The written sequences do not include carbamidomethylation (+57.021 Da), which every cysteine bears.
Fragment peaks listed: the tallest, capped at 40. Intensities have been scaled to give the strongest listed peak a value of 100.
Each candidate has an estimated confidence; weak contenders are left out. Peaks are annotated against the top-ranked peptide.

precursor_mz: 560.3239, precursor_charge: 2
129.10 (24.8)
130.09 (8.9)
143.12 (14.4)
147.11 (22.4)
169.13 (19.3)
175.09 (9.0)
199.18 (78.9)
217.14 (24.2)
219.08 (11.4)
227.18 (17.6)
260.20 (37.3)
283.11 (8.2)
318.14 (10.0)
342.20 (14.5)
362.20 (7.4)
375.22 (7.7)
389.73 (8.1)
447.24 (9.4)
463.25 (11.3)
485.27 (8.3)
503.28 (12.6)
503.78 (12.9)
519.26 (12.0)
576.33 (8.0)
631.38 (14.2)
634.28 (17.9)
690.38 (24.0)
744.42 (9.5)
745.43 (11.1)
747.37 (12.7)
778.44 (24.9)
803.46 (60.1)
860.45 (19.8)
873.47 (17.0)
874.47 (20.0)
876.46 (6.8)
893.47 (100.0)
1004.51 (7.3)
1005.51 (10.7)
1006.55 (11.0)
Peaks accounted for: y1 +K = 147.11, y2 +L = 260.20, y3 +D = 375.22, y4 +Q = 503.28, y5 +K = 631.38, y6 +F = 778.44, y6^2 = 389.73, y7 +D = 893.47, y7^2 = 447.24, y8 +I = 1006.55, y8^2 = 503.78, b2 +LI = 227.18, b3 +D = 342.20, b6 +FKQ = 745.43, b7 +D = 860.45, y1-18 = 129.10, y1-17 = 130.09, y4-18 = 485.27, a2 = 199.18, int. DFKQ = 519.26
Candidate: LIDFKQDLK (confidence 0.99)
Modified residues: none
Chemical formula: C52H86N12O15
Mass error: -0.3 ppm
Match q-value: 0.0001
Neutral mass: 1118.633 Da

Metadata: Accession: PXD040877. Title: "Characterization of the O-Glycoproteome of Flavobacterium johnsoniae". Sample species: Flavobacterium johnsoniae UW101. The sample: strain: UW101; extract: SDS-PAGE gel bands, trypsin digest. Digestion protease: trypsin. The instrument used was Orbitrap Fusion Lumos.